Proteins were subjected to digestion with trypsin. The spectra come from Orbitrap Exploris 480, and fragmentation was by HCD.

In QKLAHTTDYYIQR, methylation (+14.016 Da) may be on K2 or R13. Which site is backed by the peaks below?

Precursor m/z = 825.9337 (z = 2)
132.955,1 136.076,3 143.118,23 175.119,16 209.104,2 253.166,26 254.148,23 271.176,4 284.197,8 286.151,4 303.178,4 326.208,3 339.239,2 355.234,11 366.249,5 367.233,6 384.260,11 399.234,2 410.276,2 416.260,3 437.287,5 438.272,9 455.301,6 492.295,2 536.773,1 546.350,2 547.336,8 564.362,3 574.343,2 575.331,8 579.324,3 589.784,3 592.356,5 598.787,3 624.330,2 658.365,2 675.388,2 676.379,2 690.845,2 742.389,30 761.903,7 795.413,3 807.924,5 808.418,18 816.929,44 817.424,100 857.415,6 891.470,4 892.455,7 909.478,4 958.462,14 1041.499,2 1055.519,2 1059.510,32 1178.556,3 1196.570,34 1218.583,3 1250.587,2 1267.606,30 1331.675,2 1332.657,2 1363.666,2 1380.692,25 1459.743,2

Evidence: y8+ at 1059.510, y9+ at 1196.570 and y10+ at 1267.606. Fits K2. Does not fit R13. The site is K2, that is, QK(me)LAHTTDYYIQR.

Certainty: strong, 90%
Fragment ions: 817.424 -> precursor-NH3++, 816.929 -> precursor-H2O++, 1196.570 -> y9+, 1059.510 -> y8+, 1267.606 -> y10+, 742.389 -> y5+, 253.166 -> b2-H2O+, 1380.692 -> y11+, 254.148 -> b2-NH3+, 175.119 -> y1+, 958.462 -> y7+, 384.260 -> b3+, 438.272 -> b4-NH3+, 575.331 -> b5-NH3+, 761.903 -> y12++, 892.455 -> b8-NH3+, 455.301 -> b4+, 857.415 -> y6+, 367.233 -> b3-NH3+, 366.249 -> b3-H2O+, 437.287 -> b4-H2O+, 592.356 -> b5+, 286.151 -> y2-NH3+, 909.478 -> b8+, 271.176 -> b2+, 891.470 -> b8-H2O+, 303.178 -> y2+, 579.324 -> y4+, 564.362 -> a5+, 598.787 -> y9++, 1218.583 -> b10-NH3+, 589.784 -> y9-H2O++, 1178.556 -> y9-H2O+, 416.260 -> y3+, 136.076 -> imm. Y, 209.104 -> int AH, 1041.499 -> y8-H2O+, 1055.519 -> b9-NH3+, 399.234 -> y3-NH3+, 690.845 -> y11++, 574.343 -> b5-H2O+, 676.379 -> b6-NH3+, 1250.587 -> y10-NH3+, 675.388 -> b6-H2O+, 1363.666 -> y11-NH3+, 536.773 -> b9++